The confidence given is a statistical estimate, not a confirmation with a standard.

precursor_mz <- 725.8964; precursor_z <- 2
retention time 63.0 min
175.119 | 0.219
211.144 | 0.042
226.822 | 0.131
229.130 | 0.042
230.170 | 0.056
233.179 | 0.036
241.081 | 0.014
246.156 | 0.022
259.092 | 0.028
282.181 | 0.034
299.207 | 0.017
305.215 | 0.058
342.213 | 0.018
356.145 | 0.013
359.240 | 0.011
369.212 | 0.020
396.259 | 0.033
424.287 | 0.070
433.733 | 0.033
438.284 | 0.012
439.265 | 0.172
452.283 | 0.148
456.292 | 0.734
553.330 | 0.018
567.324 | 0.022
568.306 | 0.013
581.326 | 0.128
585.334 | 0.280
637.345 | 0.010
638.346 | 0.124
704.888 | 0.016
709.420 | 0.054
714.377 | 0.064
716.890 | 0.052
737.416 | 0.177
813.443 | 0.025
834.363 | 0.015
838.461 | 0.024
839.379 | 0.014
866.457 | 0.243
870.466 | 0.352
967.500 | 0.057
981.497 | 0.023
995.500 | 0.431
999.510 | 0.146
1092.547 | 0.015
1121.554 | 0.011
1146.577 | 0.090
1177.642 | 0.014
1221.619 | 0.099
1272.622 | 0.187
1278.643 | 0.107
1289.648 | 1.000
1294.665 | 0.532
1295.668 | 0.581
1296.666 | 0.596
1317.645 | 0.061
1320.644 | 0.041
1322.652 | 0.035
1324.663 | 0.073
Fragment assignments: y(1) = 175.119, y(2) = 246.156, y(3) = 359.240, y(4) = 456.292, y(5) = 585.334, y(6) = 714.377, y(7) = 813.443, y(8) = 870.466, y(9) = 999.510, b(1) = 452.283, b(2) = 581.326, b(3) = 638.346, b(4) = 737.416, b(5) = 866.457, b(6) = 995.500, b(7) = 1092.547, y(2)-NH3 = 229.130, y(3)-NH3 = 342.213, y(4)-H2O = 438.284, y(4)-NH3 = 439.265, y(5)-H2O = 567.324, y(5)-NH3 = 568.306, y(9)-H2O = 981.497, a(1) = 424.287, a(2) = 553.330, a(4) = 709.420, a(5) = 838.461, a(6) = 967.500, prec-H2O++ = 716.890, internal PL = 211.144, internal EE-H2O = 241.081, internal EE = 259.092, internal PLA = 282.181, internal EEP = 356.145, intact tag = 305.215
Potential peptides: {"[TMTpro]-FEGVEEPLAR": 0.99}
Modified residues: a TMTpro tag on the N-terminus
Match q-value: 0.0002
From protein: Acyl-coenzyme A dehydrogenase (Bd2174, Q6ML47)
Position in protein: 419-428
Taxon: Bdellovibrio bacteriovorus
Measured neutral mass: 1449.778 Da

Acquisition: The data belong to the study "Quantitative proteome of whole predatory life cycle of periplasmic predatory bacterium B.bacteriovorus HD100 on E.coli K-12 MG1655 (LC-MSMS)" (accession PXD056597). Sample: Bdellovibrio bacteriovorus HD100. Conditions of this sample: strain: HD100 and K-12 MG1655; material: cell pellet; genotype: wild type; medium: Ca/HEPES buffer. Cleavage enzyme: trypsin. Mass spectrometer: Orbitrap Fusion Lumos.